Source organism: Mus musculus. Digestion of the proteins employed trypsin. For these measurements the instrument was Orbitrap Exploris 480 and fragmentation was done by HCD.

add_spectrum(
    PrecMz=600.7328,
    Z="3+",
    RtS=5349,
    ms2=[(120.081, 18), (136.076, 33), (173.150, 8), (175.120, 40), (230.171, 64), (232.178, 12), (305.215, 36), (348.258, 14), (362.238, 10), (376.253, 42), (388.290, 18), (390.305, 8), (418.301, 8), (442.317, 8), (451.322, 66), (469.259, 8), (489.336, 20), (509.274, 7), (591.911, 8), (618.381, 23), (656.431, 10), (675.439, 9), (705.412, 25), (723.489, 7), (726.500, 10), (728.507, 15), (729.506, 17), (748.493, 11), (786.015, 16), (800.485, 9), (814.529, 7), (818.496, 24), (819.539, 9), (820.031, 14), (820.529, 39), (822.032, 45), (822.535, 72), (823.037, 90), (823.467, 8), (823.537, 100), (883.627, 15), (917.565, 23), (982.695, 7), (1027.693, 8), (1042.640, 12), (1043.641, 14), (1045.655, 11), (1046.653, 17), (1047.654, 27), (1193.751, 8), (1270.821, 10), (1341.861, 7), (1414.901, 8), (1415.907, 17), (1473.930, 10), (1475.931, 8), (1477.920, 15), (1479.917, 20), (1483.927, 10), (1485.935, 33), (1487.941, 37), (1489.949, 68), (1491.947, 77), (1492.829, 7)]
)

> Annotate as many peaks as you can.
{"y1": 451.322, "y2": 883.627, "y2 2+": 442.317, "y3": 982.695, "y5 2+": 591.911, "y6 2+": 656.431, "b1": 376.253, "b2": 489.336, "b3": 618.381, "b4": 705.412, "b5": 818.496, "b6": 917.565, "b7 2+": 675.439, "b5-H2O": 800.485, "a1": 348.258, "tag ion": 305.215}

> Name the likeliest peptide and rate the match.
[TMTpro]-AIESLVK[TMTpro]K[TMTpro]
Confidence: very strong

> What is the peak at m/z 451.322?
The ion y1 gives the peak at m/z 451.322; it corresponds to the last residue (K), charge 1+.

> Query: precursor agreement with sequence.
The calculated value is m/z 600.7307, and the resulting error is +3.5 ppm.

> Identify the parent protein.
Mothers against decapentaplegic homolog 4 (Smad4, P97471), residues 39 to 46.

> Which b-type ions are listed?
b1, b2, b3, b4, b5, b6 and b7.